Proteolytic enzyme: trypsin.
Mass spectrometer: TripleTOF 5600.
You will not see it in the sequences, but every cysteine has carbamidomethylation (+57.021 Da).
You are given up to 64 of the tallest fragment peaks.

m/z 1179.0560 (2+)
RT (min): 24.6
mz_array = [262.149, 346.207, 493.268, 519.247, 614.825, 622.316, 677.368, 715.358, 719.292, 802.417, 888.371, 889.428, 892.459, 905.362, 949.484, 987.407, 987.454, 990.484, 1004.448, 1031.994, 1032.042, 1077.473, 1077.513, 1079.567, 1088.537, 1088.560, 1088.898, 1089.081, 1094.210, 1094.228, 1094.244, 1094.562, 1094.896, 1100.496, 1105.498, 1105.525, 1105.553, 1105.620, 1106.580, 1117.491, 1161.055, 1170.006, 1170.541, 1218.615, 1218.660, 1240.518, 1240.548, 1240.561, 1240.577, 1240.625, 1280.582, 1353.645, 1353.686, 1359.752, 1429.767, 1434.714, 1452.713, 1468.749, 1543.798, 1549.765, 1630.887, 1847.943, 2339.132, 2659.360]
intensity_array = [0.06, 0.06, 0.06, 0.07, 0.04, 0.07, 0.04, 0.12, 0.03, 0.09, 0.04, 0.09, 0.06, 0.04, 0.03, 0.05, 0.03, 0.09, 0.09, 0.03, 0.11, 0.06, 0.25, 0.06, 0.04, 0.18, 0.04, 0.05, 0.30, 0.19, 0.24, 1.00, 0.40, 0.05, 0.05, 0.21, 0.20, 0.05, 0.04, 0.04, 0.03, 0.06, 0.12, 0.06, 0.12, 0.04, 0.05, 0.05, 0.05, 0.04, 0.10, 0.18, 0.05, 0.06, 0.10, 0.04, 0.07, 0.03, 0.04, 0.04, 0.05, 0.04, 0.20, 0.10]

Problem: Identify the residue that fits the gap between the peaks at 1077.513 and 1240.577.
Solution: The distance between the peaks is 163.064, which fits the residue mass of tyrosine (Y), 163.063.

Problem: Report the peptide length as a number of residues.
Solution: 21 residues in total.

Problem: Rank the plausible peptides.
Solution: QVNFDDWVLYSTSSPVAADSR (prob. 0.99)

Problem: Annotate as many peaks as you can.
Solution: 262.149: y2+, 519.247: y5+, 715.358: y7+, 719.292: b6+, 802.417: y8+, 888.371: b7-NH3+, 889.428: y9+, 905.362: b7+, 987.407: b8-NH3+, 990.484: y10+, 1004.448: b8+, 1077.513: y11+, 1100.496: b9-NH3+, 1117.491: b9+, 1170.006: parent-H2O++, 1170.541: parent-NH3++, 1240.577: y12+, 1280.582: b10+, 1353.645: y13+, 1434.714: y14-H2O+, 1452.713: y14+

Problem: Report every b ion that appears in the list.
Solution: b6, b7, b8, b9 and b10.

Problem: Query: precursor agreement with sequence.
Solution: Referenced to the computed m/z of 1179.0559, the error is +0.1 ppm.